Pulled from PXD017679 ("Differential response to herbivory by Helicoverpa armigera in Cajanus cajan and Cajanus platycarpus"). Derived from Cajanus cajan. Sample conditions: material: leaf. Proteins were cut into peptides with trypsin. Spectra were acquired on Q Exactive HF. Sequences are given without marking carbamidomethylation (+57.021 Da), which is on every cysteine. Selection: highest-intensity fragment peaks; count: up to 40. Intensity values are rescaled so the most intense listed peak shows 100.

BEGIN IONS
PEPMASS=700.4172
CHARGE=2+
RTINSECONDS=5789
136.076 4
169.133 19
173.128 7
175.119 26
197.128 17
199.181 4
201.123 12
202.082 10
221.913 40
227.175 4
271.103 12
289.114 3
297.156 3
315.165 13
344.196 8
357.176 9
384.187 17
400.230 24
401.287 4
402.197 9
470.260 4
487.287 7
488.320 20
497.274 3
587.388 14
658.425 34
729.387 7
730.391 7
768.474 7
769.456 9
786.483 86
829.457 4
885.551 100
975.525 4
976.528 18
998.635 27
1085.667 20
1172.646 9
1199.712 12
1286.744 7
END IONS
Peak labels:
* 175.119 = y1
* 401.287 = y3
* 488.320 = y4
* 587.388 = y5
* 658.425 = y6
* 786.483 = y7
* 885.551 = y8
* 998.635 = y9
* 1085.667 = y10
* 1199.712 = y11
* 1286.744 = y12
* 201.123 = b2
* 315.165 = b3
* 402.197 = b4
* 768.474 = y7-18
* 769.456 = y7-17
* 297.156 = b3-18
* 384.187 = b4-18
* 497.274 = b5-18
* 173.128 = a2
* 199.181 = int(LL-28)
* 202.082 = int(SN)
* 227.175 = int(LL)
* 271.103 = int(SNS-18)
* 289.114 = int(SNS)
Match: LSNSLVQAVSLLR [99%]
Modified residues: none; Elemental formula: C61H110N18O19; Theoretical neutral mass: 1398.8195 Da; Organism: Cajanus cajan; Measured neutral mass: 1398.820 Da; Order not fixed by the main ion series: none